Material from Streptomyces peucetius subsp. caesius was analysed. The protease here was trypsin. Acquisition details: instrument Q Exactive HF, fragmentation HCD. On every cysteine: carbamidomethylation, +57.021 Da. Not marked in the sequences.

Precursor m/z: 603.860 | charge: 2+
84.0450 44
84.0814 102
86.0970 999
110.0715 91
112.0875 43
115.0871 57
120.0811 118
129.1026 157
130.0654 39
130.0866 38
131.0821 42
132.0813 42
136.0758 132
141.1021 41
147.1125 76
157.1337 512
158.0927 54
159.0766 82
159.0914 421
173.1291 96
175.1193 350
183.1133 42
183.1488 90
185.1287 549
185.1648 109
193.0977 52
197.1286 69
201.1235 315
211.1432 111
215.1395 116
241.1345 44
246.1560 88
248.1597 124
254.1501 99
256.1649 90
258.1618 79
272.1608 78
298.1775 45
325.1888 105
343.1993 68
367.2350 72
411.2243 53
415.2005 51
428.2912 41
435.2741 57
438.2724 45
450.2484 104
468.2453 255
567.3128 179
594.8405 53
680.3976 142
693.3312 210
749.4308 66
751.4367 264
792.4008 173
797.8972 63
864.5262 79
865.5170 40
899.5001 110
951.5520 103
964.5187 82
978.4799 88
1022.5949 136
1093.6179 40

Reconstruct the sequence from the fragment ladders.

Precursor m/z = 603.860, charge = 2+, neutral mass = 1205.705 Da.

Stepping through the y ions from the C-terminus, beginning from water plus a proton (19.018):
y1 147.1125: +128.0947 = K
y2 248.1597: +101.0472 = T
y3 411.2243: +163.0646 = Y
y4 468.2453: +57.0210 = G
y5 567.3128: +99.0675 = V
y6 680.3976: +113.0848 = L/I
y7 751.4367: +71.0391 = A
y8 864.5262: +113.0895 = L/I
y9 951.5520: +87.0258 = S
y10 1022.5949: +71.0429 = A
y11 1093.6179: +71.0230 = A
Remainder from the last y ion to MH+: 113.09 = L/I

Take a proton (1.007) as the start and read the b series from the N-terminus:
b2 185.1287: +184.1214 = a gap consistent with A + L/I
b3 256.1649: +71.0362 = A
b4 343.1993: +87.0344 = S

The matching sequence is LAASLALVGYTK, which has a calculated mass of 1205.702 Da. Caveat: nothing in these steps tells L from I.

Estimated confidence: 99%
Identified fragments: 147.1125 y1 +K, 248.1597 y2 +T, 411.2243 y3 +Y, 468.2453 y4 +G, 567.3128 y5 +V, 680.3976 y6 +L, 751.4367 y7 +A, 864.5262 y8 +L, 951.5520 y9 +S, 1022.5949 y10 +A, 1093.6179 y11 +A, 185.1287 b2 +LA, 256.1649 b3 +A, 343.1993 b4 +S, 129.1026 y1-18, 130.0866 y1-17, 325.1888 b4-18, 438.2724 b5-18, 157.1337 a2, 131.0821 int(AS-28), 159.0766 int(AS), 173.1291 int(SL-28), 183.1133 int(SL-18), 201.1235 int(SL), 254.1501 int(ASL-18), 272.1608 int(ASL), 84.0814 Imm-K-17, 86.0970 Imm-L/I, 136.0758 Imm-Y
Likely also present: DIWVNEGFAR/2 at m/z 603.80, with 175.1193 y1, 246.1560 y2, 415.2005 b3, 450.2484 y4, 693.3312 y6, 792.4008 y7, 978.4799 y8